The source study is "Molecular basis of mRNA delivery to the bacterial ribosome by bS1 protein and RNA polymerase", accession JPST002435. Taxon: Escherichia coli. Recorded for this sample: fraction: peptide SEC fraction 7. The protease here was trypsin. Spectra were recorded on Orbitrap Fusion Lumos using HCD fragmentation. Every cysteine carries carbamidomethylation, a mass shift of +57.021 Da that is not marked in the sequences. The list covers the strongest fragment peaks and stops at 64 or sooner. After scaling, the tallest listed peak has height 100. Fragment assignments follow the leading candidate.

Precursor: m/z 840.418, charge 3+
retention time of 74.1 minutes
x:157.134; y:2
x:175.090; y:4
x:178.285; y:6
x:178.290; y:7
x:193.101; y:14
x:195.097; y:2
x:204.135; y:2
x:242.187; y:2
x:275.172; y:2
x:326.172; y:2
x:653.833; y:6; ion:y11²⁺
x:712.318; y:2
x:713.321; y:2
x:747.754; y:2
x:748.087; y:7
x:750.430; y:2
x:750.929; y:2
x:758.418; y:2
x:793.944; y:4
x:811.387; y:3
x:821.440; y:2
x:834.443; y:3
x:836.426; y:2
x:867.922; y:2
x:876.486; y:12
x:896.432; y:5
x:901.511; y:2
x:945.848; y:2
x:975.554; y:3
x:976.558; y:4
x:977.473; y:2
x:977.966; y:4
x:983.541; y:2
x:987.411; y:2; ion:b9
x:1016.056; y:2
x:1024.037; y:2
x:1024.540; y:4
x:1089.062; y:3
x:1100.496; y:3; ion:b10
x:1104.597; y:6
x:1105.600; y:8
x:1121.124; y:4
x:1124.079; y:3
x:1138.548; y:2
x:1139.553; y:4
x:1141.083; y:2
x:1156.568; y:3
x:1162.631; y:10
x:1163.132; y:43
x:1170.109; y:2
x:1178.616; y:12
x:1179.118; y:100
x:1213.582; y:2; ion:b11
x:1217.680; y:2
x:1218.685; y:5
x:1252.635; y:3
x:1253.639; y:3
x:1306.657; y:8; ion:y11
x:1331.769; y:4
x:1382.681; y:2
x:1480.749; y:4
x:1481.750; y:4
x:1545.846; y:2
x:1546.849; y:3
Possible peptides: {"GQM(+15.99)PEDEIALLPEEYQVESVVK": "tentative"}
Observed mass: 2518.232 Da